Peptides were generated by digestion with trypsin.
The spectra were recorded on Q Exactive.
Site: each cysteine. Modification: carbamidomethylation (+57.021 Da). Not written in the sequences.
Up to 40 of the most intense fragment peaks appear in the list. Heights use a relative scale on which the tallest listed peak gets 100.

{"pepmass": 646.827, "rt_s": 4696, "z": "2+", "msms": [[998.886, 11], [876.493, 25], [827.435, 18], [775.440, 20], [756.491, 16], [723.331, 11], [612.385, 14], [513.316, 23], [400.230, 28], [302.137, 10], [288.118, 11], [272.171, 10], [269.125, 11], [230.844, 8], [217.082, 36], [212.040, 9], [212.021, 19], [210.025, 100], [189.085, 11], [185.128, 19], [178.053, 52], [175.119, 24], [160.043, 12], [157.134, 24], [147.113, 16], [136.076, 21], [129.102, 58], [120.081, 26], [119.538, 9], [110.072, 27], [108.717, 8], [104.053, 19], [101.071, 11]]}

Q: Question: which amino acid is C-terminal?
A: Arginine, symbol R.

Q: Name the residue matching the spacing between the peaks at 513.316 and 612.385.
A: The distance between the peaks is 99.069, which fits the residue mass of valine (V), 99.068.

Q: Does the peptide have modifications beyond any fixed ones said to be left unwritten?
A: No, there is none to report.

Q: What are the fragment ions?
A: 175.119: y1 +R; 400.230: y3 +PQ; 513.316: y4 +L; 612.385: y5 +V; 775.440: y6 +Y; 876.493: y7 +T; 217.082: b2 +TD; 288.118: b3 +A; 189.085: a2; 302.137: int(AET); 101.071: immonium Q; 136.076: immonium Y

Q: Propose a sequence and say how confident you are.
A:
1. TDAETYVLPQR | firm, 99%